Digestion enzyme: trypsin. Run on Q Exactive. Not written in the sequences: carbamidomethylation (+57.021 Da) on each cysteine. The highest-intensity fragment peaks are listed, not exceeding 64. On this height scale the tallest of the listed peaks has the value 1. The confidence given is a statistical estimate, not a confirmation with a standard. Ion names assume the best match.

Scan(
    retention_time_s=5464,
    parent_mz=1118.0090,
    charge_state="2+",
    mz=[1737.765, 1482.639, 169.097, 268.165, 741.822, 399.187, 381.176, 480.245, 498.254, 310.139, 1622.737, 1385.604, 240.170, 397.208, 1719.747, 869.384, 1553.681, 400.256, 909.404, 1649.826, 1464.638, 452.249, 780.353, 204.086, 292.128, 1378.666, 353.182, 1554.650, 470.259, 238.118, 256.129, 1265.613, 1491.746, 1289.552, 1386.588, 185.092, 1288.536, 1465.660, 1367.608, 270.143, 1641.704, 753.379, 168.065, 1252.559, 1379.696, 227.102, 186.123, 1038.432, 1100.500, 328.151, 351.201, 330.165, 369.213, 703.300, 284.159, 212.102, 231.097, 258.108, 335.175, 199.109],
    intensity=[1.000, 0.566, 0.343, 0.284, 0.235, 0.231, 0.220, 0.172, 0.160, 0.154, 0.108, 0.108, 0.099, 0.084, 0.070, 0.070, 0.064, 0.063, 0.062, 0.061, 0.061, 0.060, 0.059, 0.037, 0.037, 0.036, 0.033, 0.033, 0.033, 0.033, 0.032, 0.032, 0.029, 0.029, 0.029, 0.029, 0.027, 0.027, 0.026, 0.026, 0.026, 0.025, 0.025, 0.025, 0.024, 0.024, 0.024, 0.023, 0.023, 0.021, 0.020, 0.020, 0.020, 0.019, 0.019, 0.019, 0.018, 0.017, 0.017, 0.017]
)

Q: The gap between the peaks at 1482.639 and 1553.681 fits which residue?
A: Gap of 71.042 observed, consistent with residue mass 71.037 for alanine (A).

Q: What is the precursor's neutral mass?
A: In daltons, 2234.003, from (m/z − 1.00728) × 2.

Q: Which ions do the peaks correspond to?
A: y3 +GMK (335.175), y8 (780.353), y9 +E (909.404), y10 +E (1038.432), y12 +SY (1288.536), y13 +P (1385.604), y14 +P (1482.639), y14^2 (741.822), y15 +A (1553.681), y17 +PS (1737.765), y17^2 (869.384), b2 +ET (231.097), b3 +P (328.151), b4 +A (399.187), b5 +V (498.254), b8 +PSA (753.379), y14-18 (1464.638), y17-18 (1719.747), b3-18 (310.139), b4-18 (381.176), b5-18 (480.245), a5 (470.259), int. PA (169.097), int. PS (185.092), int. TP (199.109), int. PSA-18 (238.118), int. PSA (256.129), int. PAV (268.165), int. TPA (270.143), int. VPS (284.159), int. PSAP (353.182), int. TPAV (369.213), int. PAVPS (452.249)

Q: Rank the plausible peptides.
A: ETPAVPSAPPSYEEATSGEGMK (confident, 99%)